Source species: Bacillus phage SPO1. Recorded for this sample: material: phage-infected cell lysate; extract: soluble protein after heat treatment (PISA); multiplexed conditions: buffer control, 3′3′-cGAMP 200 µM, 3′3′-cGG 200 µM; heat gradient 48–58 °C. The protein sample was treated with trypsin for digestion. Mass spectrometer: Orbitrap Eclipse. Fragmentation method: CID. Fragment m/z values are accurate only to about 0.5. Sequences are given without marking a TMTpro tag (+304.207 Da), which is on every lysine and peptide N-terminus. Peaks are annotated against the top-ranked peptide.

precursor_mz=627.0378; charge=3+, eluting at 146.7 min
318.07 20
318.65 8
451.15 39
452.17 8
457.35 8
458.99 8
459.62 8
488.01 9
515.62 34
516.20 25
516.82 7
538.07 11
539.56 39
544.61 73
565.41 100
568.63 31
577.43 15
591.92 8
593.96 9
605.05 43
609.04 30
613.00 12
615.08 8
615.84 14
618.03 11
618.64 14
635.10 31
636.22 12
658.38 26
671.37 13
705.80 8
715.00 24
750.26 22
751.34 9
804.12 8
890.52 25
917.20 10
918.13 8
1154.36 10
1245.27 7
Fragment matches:
| m/z | ion |
|---|---|
| 318.07 | y3^2 |
| 451.15 | y1 |
| 452.17 | y1 M+1 |
| 459.62 | b6^2 |
| 515.62 | b7^2 |
| 538.07 | y2 |
| 565.41 | b8^2 |
| 618.03 | y3-NH3 |
| 635.10 | y3 |
| 636.22 | y3 M+1 |
| 671.37 | b10^2 |
| 705.80 | b11-H2O^2 |
| 750.26 | y4 |
| 751.34 | y4 M+1 |
| 804.12 | b5 |
| 917.20 | b6 |
Possible identities:
1. EELGAIIVDPSK [secure]
Mods: only the fixed ones
Error: -2.3 ppm
Share of listed intensity explained: 43%
Bond coverage: 7 of 11
Precursor neutral mass: 1878.092 Da
Residues the ladder does not order: E1-A5